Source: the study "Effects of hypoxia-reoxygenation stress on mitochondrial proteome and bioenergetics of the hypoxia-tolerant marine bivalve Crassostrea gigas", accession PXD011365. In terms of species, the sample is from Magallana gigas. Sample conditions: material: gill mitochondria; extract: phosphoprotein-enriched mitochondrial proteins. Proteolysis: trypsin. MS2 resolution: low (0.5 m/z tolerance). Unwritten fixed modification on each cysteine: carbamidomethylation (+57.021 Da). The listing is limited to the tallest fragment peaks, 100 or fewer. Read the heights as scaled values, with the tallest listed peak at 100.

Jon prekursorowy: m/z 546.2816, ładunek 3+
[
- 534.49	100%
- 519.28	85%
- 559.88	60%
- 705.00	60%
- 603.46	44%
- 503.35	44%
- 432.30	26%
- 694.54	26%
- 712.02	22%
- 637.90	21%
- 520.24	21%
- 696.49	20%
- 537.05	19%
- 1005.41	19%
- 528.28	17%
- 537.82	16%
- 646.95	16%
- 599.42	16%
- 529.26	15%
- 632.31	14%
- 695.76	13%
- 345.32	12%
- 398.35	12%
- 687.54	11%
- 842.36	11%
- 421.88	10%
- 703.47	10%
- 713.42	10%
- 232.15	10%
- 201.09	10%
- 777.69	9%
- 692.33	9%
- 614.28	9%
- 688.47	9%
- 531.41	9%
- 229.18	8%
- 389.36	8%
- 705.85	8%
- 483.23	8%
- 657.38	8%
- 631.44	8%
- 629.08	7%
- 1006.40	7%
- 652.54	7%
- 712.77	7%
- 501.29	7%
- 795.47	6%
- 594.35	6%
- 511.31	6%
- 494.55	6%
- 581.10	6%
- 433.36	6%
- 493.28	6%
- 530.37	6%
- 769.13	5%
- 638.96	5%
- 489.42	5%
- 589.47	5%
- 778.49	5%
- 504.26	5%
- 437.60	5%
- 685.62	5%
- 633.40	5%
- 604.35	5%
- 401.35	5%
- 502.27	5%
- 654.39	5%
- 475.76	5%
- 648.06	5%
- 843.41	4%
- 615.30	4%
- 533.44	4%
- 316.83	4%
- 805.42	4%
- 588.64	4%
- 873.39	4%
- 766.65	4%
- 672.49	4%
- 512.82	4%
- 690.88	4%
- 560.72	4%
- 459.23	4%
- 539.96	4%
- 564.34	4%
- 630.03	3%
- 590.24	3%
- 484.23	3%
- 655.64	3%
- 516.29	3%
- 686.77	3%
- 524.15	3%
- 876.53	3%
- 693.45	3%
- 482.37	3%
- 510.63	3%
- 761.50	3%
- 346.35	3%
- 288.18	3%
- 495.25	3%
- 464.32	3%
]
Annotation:
232.15,y2 +GR
345.32,y3 +L
432.30,y4 +S
519.28,y5 +S
632.31,y6 +L
795.47,y7 +Y
398.35,y7²⁺
705.00,y12²⁺
229.18,b2 +DI
614.28,b5 +NDR
713.42,b6 +V
842.36,b7 +E
421.88,b7²⁺
1005.41,b8 +Y
503.35,b8²⁺
559.88,b9²⁺ +L
603.46,b10²⁺ +S
646.95,b11²⁺ +S
703.47,b12²⁺ +L
501.29,y5-H2O
389.36,y7-H2O²⁺
637.90,b11-H2O²⁺
694.54,b12-H2O²⁺
201.09,a2
433.36,y4 M+1
520.24,y5 M+1
633.40,y6 M+1
843.41,b7 M+1
1006.40,b8 M+1
Match: DINDRVEYLSSLGR
Chance of being right: 0.99
Mods: none | Calculated monoisotopic mass: 1635.8216 Da | Matched intensity: 51% | Cleavages seen: 9 of 13 | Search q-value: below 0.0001 | Measured neutral mass: 1635.823 Da | Residues the ladder does not order: D1-I2, N3-R5, G13-R14